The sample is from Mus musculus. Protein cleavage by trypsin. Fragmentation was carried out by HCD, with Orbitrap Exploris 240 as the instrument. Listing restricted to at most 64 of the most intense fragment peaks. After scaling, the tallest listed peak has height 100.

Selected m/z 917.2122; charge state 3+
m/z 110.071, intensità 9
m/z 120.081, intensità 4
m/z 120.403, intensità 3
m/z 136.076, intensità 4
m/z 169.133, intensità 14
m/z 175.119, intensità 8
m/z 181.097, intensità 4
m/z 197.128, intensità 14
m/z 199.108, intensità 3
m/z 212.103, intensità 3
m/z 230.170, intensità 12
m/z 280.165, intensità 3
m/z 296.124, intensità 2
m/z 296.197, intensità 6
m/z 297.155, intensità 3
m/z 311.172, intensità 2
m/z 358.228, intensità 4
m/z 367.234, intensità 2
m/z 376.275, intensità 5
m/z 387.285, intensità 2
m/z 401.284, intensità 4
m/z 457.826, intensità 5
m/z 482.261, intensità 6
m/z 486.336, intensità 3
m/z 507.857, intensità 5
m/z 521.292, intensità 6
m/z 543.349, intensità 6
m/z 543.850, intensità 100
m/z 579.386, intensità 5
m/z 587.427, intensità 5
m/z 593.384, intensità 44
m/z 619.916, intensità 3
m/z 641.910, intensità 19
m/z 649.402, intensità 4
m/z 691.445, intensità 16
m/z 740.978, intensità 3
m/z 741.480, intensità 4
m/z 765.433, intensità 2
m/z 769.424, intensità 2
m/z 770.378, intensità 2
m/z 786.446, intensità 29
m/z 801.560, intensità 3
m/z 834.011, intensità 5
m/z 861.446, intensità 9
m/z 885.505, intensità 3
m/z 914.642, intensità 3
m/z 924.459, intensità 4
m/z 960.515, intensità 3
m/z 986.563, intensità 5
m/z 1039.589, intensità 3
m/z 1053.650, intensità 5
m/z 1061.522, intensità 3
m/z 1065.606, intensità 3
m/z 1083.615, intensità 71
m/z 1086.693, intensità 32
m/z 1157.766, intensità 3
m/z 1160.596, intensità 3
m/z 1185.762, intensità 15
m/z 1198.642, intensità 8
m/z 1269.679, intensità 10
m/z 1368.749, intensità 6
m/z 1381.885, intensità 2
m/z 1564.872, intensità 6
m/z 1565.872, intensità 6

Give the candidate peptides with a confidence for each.
[TMT6plex]-K[TMT6plex]TLLGDVPVVADPTVPNVTVTR
Estimated confidence: 0.99

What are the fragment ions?
b6 2+ = 543.850; y10 = 1083.615; b7 2+ = 593.384; b6 = 1086.693; y7 = 786.446; b8 2+ = 641.910; b9 2+ = 691.445; b7 = 1185.762; internal VP = 197.128; internal VP-CO = 169.133; whole tag = 230.170; y12 = 1269.679; y11 = 1198.642; y1 = 175.119; y13 = 1368.749; y15 iso1 = 1565.872; internal VPV = 296.197; y15 = 1564.872; internal PVVAD = 482.261; b4 2+ = 457.826; b12 2+ = 834.011; y9 = 986.563; b1 = 587.427; internal PT-H2O = 181.097; b3 2+ = 401.284; b10 2+ iso1 = 741.480; b5 2+ = 486.336; internal PN = 212.103; b4 = 914.642; b3 = 801.560; b10 2+ = 740.978; internal PT = 199.108; a7 = 1157.766; y10-H2O = 1065.606; internal VPN = 311.172; b9 = 1381.885; y7-NH3 = 769.424; internal PVVA = 367.234
Looks chimeric with: [TMT6plex]-QYPWGVAEVENGEHC[Carbamidomethyl]DFTILR, 3+, precursor 917.11. Ions: b2 = 521.292; y5 = 649.402; b5 = 861.446; y7 = 924.459; b6 = 960.515; y8 = 1061.522; b8 = 1160.596